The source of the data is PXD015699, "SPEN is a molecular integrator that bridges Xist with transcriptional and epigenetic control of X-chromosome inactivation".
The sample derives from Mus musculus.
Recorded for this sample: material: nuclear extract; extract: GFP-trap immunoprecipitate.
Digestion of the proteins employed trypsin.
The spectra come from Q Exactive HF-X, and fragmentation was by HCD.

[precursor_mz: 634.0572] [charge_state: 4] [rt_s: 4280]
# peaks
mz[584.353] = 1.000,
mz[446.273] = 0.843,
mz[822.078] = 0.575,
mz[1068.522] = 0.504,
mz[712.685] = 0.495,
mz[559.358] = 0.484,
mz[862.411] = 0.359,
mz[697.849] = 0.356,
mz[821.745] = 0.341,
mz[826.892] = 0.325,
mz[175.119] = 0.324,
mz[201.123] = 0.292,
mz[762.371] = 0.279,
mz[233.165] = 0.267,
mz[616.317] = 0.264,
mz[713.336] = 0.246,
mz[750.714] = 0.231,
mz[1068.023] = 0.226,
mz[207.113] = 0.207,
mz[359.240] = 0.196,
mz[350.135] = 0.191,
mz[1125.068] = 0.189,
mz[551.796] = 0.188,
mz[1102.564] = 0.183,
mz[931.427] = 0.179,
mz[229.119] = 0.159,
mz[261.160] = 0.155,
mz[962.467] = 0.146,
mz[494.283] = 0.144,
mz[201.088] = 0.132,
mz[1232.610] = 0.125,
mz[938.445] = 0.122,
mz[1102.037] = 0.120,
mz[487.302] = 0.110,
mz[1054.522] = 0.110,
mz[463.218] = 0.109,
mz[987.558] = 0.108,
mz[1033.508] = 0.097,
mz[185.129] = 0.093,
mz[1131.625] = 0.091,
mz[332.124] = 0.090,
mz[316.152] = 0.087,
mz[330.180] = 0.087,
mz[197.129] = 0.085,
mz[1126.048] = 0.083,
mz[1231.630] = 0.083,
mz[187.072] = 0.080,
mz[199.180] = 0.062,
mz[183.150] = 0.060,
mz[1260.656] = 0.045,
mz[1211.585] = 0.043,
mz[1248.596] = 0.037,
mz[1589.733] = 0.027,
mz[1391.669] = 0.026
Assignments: 175.119 -> y1, 487.302 -> y4, 584.353 -> y5, 987.558 -> y9, 494.283 -> y9²⁺, 551.796 -> y10²⁺, 1231.630 -> y11, 616.317 -> y11²⁺, 697.849 -> y12²⁺, 762.371 -> y13²⁺, 826.892 -> y14²⁺, 862.411 -> y15²⁺, 962.467 -> y17²⁺, 350.135 -> b3, 463.218 -> b4, 332.124 -> b3-H2O, 207.113 -> a2, 316.152 -> int SDL
Assignment: FSDLFSLAEEYEDSSTKPPKSR
Confidence in the match: very strong, 99%
Runners-up: none in contention
Modified residues: none; Precursor error: -0.9 ppm